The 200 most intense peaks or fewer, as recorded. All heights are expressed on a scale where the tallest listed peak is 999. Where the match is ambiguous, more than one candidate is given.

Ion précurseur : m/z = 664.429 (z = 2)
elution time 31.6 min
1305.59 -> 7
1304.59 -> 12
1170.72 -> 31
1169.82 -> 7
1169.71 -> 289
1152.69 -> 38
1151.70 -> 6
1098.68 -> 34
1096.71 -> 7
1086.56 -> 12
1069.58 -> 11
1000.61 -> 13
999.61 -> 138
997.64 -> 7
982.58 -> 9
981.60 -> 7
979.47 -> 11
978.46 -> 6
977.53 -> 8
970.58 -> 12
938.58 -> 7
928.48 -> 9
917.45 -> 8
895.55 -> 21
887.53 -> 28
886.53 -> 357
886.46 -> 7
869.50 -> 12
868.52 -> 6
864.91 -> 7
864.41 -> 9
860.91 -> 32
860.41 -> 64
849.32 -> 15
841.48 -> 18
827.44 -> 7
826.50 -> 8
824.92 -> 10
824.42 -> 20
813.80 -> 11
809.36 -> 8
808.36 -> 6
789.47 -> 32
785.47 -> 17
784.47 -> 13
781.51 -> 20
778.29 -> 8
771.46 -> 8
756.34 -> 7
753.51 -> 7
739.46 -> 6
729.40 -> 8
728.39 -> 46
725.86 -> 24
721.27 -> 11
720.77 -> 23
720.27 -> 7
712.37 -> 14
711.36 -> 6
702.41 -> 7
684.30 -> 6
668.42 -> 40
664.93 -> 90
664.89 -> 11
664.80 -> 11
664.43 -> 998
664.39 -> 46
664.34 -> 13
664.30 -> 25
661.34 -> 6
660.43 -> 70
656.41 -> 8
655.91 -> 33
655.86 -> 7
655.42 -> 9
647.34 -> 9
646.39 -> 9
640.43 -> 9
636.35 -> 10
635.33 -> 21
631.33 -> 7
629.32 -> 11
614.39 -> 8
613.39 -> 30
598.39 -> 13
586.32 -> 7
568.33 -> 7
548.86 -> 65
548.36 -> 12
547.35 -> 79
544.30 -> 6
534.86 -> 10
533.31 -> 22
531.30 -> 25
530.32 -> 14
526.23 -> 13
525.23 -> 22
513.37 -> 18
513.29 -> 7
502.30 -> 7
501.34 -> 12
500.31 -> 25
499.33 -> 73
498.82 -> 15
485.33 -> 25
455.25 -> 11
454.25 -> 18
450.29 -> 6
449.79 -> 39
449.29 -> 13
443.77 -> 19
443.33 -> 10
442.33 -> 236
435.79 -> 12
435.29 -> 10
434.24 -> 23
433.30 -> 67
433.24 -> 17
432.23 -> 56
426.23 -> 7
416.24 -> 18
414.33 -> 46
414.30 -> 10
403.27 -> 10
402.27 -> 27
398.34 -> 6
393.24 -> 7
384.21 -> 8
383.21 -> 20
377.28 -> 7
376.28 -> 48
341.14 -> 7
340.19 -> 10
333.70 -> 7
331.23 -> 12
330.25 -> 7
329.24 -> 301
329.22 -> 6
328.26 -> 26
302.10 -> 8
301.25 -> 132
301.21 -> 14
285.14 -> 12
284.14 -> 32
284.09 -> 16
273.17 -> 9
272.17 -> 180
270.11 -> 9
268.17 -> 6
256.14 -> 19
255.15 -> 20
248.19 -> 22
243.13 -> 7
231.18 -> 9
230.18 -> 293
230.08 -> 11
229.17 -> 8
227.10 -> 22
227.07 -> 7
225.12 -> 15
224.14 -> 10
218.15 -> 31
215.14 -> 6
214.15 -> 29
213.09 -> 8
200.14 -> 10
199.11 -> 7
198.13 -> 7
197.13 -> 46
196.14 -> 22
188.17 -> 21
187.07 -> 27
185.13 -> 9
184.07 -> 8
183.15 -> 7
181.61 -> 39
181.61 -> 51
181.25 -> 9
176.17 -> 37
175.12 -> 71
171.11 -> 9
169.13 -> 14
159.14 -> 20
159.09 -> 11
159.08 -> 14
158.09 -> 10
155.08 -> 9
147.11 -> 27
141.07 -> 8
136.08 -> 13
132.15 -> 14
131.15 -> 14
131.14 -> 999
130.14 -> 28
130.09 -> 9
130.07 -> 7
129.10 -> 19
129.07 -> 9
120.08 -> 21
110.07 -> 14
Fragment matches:
tag reporter: 131.14
prec 2+: 664.43
y6: 886.53
b1: 329.24
b2: 442.33
y7: 999.61
a1: 301.25
prec 2+ iso1: 664.93
y3: 547.35
y4: 660.43
y2: 433.30
y1: 376.28
a2: 414.33
b4: 668.42
prec-NH3 2+: 655.91
y5: 789.47
tag reporter: 130.14
y6 iso1: 887.53
y7 2+: 500.31
b6: 895.55
b5: 781.51
y6 2+: 443.77
y3-NH3: 530.32
tag reporter: 131.15
tag reporter iso1: 132.15
y7 iso1: 1000.61
y6-NH3: 869.50
b2 iso1: 443.33
prec-H2O 2+: 655.42
a4: 640.43
y7-NH3: 982.58
y5-H2O: 771.46
prec-NH3 2+ iso1: 656.41
a5: 753.51
b1 iso1: 330.25
y7-H2O: 981.60
y1 iso1: 377.28
y6-H2O: 868.52
Match: [+229.1629]-VLPELNGK[+229.1629] (prob. 0.99)
Modifications: a TMT 6/10/11-plex tag on the N-terminus and a TMT 6/10/11-plex tag on K8
Molecular formula: C55[13C]8H108N12[15N]2O16
Explained intensity: 55%
Cleavages seen: 7 of 7
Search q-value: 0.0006
Protein match: Glyceraldehyde-3-phosphate dehydrogenase A (gapA, P0A9B4)
Position in protein: 218-225
Protein's organism: Escherichia coli

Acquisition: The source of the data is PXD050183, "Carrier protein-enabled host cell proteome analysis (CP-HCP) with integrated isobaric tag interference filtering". The specimen is from Escherichia coli. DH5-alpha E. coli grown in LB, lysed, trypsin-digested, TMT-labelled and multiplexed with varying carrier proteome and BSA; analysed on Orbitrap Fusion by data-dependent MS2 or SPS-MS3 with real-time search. Conditions of this sample: strain: DH5-alpha; material: cell lysate digest; medium: LB broth. The sample was digested using trypsin. Precursors were fragmented using HCD; instrument: Orbitrap Fusion.